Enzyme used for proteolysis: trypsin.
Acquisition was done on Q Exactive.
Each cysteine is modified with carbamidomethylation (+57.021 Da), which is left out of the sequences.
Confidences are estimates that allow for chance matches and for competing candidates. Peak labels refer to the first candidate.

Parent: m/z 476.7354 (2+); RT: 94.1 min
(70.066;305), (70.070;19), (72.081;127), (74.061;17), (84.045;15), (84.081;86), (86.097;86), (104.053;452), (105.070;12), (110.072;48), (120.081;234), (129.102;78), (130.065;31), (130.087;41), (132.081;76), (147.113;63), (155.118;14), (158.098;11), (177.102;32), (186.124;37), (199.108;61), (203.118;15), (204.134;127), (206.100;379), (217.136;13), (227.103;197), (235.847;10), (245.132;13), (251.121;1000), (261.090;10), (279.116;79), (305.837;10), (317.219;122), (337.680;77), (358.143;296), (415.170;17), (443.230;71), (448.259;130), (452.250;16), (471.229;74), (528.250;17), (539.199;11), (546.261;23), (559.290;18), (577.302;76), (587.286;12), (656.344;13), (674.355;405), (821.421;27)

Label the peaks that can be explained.
y1 +K 147.113
y2 +G 204.134
y3 +I 317.219
y4 +M 448.259
y5 +E 577.302
y6 +P 674.355
y6^2+ 337.680
y7 +F 821.421
b2 +MF 279.116
y1-18 129.102
y1-17 130.087
y2-18 186.124
y5-18 559.290
y6-18 656.344
a2 251.121
int(PE-28) 199.108
int(MI-28) 217.136
int(PE) 227.103
int(MI) 245.132
int(EM) 261.090
int(PEM) 358.143
int(PEMI) 471.229
int(PEMIG) 528.250
Imm-P 70.066
Imm-E-18 84.045
Imm-K-17 84.081
Imm-L/I 86.097
Imm-M 104.053
Imm-F 120.081

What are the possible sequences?
MFPEMIGK
Match probability: 0.99
Competing matches: none close

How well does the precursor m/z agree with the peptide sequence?
Compared with the calculated m/z (476.7352), the error amounts to +0.5 ppm.

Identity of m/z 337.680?
It is y6^2+ at m/z 337.680: the last 6 residues (PEMIGK), charge 2+.

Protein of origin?
Chromosome passenger complex (CPC) protein INCENP N terminal (LtaPh_3539500, A0A640KUY9, Leishmania tarentolae), residues 408 to 415 (not unique: other genes encoding it, 2).